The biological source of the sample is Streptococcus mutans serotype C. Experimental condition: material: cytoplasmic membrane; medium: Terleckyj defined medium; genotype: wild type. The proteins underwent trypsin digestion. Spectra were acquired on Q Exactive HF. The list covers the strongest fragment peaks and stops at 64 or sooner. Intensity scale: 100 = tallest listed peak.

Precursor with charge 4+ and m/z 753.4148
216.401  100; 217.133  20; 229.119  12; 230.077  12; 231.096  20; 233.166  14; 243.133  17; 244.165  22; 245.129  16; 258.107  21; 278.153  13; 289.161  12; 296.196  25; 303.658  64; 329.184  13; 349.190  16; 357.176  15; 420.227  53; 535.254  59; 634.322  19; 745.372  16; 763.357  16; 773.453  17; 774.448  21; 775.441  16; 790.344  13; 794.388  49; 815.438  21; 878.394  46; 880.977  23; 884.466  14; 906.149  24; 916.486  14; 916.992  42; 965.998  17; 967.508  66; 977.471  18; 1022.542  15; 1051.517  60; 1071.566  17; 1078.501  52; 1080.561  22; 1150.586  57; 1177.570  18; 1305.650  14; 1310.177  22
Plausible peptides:
1. VPVPTGSVTELVAVLDKKVTVDEVN[+0.9840]AAMK (prob. 0.99)
Theoretical neutral mass: 3009.6308 Da
Matched intensity: 38%
Backbone bonds with an ion: 14 of 28
Organism: Streptococcus mutans
Residues the ladder does not order: V1-V3, P4-E10, L11-V12, V14-K18, M28-K29
Fragment ions:
216.401  100 "n/a"; 217.133  20 "n/a"; 229.119  12 "n/a"; 230.077  12 "n/a"; 231.096  20 "n/a"; 233.166  14 "n/a"; 243.133  17 "n/a"; 244.165  22 "n/a"; 245.129  16 "n/a"; 258.107  21 "int N[+0.9840]AA"; 278.153  13 "y2"; 289.161  12 "n/a"; 296.196  25 "b3"; 303.658  64 "n/a"; 329.184  13 "n/a"; 349.190  16 "y3"; 357.176  15 "int VN[+0.9840]AA"; 420.227  53 "y4"; 535.254  59 "y5"; 634.322  19 "y6"; 745.372  16 "n/a"; 763.357  16 "y7"; 773.453  17 "n/a"; 774.448  21 "n/a"; 775.441  16 "n/a"; 790.344  13 "n/a"; 794.388  49 "n/a"; 815.438  21 "n/a"; 878.394  46 "y8"; 880.977  23 "y16^2"; 884.466  14 "n/a"; 906.149  24 "n/a"; 916.486  14 "y17^2"; 916.992  42 "n/a"; 965.998  17 "n/a"; 967.508  66 "b10"; 977.471  18 "y9"; 1022.542  15 "n/a"; 1051.517  60 "n/a"; 1071.566  17 "n/a"; 1078.501  52 "y10"; 1080.561  22 "n/a"; 1150.586  57 "n/a"; 1177.570  18 "y11"; 1305.650  14 "n/a"; 1310.177  22 "n/a"